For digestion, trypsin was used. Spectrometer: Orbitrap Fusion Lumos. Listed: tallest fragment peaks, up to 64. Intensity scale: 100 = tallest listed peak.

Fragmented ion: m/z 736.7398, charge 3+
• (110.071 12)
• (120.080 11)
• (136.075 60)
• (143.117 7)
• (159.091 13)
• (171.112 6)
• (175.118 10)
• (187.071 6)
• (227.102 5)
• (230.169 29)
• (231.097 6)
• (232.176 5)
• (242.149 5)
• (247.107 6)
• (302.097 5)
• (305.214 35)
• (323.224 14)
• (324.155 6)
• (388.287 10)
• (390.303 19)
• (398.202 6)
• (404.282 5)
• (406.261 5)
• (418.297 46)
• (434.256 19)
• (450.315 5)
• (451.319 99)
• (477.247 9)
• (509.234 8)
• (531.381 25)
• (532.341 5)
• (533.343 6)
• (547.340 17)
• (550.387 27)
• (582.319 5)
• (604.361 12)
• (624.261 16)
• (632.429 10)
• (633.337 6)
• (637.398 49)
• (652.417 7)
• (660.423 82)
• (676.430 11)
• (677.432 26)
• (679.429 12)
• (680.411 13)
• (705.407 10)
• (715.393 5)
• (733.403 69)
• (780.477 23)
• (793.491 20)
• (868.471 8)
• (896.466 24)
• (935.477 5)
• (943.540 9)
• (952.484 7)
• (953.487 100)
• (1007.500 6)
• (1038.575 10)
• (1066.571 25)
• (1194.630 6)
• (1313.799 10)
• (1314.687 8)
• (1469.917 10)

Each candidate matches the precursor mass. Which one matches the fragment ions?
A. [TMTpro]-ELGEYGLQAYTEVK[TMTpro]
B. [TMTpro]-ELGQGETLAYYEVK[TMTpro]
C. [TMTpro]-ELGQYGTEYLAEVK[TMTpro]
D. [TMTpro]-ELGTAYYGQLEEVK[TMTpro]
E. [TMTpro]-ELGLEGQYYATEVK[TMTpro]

It's A: [TMTpro]-ELGEYGLQAYTEVK[TMTpro]. Matched b and y ions by option: 13 for A, 6 for B, 6 for C, 7 for D and 8 for E.

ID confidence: secure, 99%
Peak assignments:
| m/z | ion |
|---|---|
| 953.487 | b6 |
| 451.319 | y1 |
| 733.403 | b4 |
| 136.075 | imm. Y |
| 305.214 | cleaved tag |
| 550.387 | y2 |
| 1066.571 | b7 |
| 896.466 | b5 |
| 780.477 | y4 |
| 434.256 | b1 |
| 547.340 | b2 |
| 604.361 | b3 |
| 679.429 | y3 |
| 705.407 | a4 |
| 1038.575 | a7 |
| 943.540 | y5 |
| 868.471 | a5 |
| 143.117 | int(LG-CO) |
| 1194.630 | b8 |
| 187.071 | int(GE) |
| 171.112 | int(LG) |
| 231.097 | int(TE) |
| 715.393 | b4-H2O |
| 935.477 | b6-H2O |
| 406.261 | a1 |
| 242.149 | int(LQ) |